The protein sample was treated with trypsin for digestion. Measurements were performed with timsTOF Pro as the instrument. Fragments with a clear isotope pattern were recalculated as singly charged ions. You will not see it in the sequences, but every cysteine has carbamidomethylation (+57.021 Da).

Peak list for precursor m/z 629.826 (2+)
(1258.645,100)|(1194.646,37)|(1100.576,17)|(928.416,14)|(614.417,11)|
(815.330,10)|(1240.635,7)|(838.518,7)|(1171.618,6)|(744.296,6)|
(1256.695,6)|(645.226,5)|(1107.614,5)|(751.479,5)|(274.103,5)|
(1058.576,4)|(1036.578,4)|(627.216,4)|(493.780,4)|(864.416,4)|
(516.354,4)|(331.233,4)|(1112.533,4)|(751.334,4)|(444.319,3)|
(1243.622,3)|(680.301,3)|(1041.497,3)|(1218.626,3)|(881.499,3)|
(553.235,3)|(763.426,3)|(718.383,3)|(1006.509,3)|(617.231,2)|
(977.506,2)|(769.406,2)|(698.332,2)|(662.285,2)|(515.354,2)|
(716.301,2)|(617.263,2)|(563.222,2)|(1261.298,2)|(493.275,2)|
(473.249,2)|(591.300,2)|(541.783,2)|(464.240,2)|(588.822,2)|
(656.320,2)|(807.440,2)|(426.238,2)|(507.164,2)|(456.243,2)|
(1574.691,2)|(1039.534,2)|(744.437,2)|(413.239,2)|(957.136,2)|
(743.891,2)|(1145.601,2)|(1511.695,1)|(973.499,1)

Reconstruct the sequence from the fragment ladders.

Precursor m/z 629.826 at 2+ works out to 1257.637 Da neutral mass.

From the C-terminus, the y series, with water plus one proton (19.018) as its origin:
y? 331.233: +312.215 = maybe R + R
y? 444.319: +113.086 = L/I
y? 515.354: +71.035 = A
y? 614.417: +99.063 = V
y? 751.479: +137.062 = H
y? 838.518: +87.039 = S
y? 1100.576: +262.058 = a gap consistent with D + M(+15.99)
y? 1171.618: +71.042 = A
Final y -> MH+: 87.03 = S

From the N-terminus, the b series, with one proton (1.007) as its origin:
b? 274.103: +273.096 = a gap consistent with C(+57.02) + L/I, or S + W
b? 645.226: +371.123 = an unassigned stretch
b? 744.296: +99.070 = V
b? 815.330: +71.034 = A
b? 928.416: +113.086 = L/I
b? 1041.497: +113.081 = L/I
b? 1112.533: +71.036 = A
Delta mass, final b ion to full peptide (MH+ minus water): 128.10 = K

From b 274.103, y 1100.576 and the neutral mass: 115.03 = D
From b 274.103, y 838.518 and the neutral mass: 147.03 = M(+15.99)

Assigned peptide SADM(ox)SHVALLAK, theoretical mass 1257.639 Da. The ladders do not distinguish L from I.

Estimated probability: 0.99
Fragment assignments: 274.10 = b3, 331.23 = y3, 444.32 = y4, 493.28 = y9^2, 515.35 = y5, 541.78 = y10-18^2, 614.42 = y6, 617.23 = a6, 627.22 = b6-18, 645.23 = b6, 680.30 = b7-64, 716.30 = a7, 744.30 = b7, 751.33 = b8-64, 751.48 = y7, 815.33 = b8, 838.52 = y8, 864.42 = b9-64, 928.42 = b9, 977.51 = b10-64, 1036.58 = y10-64, 1041.50 = b10, 1100.58 = y10, 1107.61 = y11-64, 1112.53 = b11, 1171.62 = y11, 1258.65 = prec